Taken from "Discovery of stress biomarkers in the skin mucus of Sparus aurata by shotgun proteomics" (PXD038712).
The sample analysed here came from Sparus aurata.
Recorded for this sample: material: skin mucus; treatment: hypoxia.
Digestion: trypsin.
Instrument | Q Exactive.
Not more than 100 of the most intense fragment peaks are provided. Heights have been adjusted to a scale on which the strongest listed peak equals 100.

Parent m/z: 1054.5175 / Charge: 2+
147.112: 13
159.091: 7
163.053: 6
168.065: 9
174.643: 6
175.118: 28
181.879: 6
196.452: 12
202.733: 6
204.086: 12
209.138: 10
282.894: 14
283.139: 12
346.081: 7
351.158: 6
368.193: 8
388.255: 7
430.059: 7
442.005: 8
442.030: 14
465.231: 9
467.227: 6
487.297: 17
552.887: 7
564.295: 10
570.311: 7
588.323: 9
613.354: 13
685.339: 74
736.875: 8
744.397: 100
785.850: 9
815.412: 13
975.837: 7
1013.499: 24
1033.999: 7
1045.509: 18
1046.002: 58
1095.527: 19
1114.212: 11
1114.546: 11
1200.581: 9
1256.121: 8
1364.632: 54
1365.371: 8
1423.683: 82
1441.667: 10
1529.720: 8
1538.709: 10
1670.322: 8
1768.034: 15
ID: NWLRDPNAQPGDAGEQAIR (good, 90%)
Modified residues: none
Chemical formula: C89H138N30O30
Precursor error: +0.4 ppm
Bonds covered: 6 of 18
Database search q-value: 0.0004
Protein match: Vinculin (VCL, A0A671YIS2)
Location: 282-300
Organism: Sparus aurata
Observed mass: 2107.020 Da
Order not fixed by the main ion series: N1-R4, P6-Q9, P10-D12, A13-E15, Q16-I18
What each peak is:
159.091,imm(W)
175.118,y1
283.139,int. PNA
487.297,y4
570.311,b4
685.339,b5
744.397,y7
1013.499,y10
1045.509,prec-H2O^2
1046.002,prec-NH3^2
1095.527,b9
1364.632,b12
1423.683,y14
1538.709,y15